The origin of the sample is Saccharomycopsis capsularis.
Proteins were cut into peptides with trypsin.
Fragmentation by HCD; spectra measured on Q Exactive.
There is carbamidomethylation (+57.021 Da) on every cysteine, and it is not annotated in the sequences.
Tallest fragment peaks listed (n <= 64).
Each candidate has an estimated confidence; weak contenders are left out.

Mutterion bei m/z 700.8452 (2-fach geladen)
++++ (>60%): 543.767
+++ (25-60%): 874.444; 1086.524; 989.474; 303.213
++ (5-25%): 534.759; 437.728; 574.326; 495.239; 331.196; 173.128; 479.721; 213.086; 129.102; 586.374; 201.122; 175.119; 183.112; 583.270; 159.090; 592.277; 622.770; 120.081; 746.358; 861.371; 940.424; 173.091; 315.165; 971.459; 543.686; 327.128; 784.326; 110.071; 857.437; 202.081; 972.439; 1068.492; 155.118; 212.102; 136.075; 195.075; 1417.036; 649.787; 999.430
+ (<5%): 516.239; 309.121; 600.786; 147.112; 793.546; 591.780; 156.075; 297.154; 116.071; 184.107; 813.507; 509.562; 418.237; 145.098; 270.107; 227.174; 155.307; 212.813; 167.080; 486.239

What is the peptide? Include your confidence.
LSNPN[Deamidated]GGWGVDRK
P(correct): 0.99
Alternatives: none found

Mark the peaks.
147.11 [y1]; 303.21 [y2]; 418.24 [y3]; 574.33 [y5]; 874.44 [y8]; 437.73 [y8^2+]; 989.47 [y9]; 495.24 [y9^2+]; 1086.52 [y10]; 543.77 [y10^2+]; 600.79 [y11^2+]; 201.12 [b2]; 315.17 [b3]; 129.10 [y1-18]; 971.46 [y9-18]; 972.44 [y9-17]; 486.24 [y9-18^2+]; 534.76 [y10-18^2+]; 591.78 [y11-18^2+]; 592.28 [y11-17^2+]; 183.11 [b2-18]; 297.15 [b3-18]; 173.13 [a2]; 184.11 [internal NP-28]; 202.08 [internal SN]; 212.10 [internal NP]; 213.09 [internal PN[Deamidated]]; 270.11 [internal PN[Deamidated]G]; 327.13 [internal NPN[Deamidated]]; 159.09 [immonium W]

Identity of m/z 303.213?
The peak at m/z 303.213 is the ion y2, which here means the last 2 residues (RK), charge 1+.

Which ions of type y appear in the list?
y1, y2, y3, y5, y8, y9, y10 and y11.

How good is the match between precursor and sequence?
Calculated m/z 700.8495 implies an error of -6.1 ppm.

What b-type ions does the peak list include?
b2 and b3.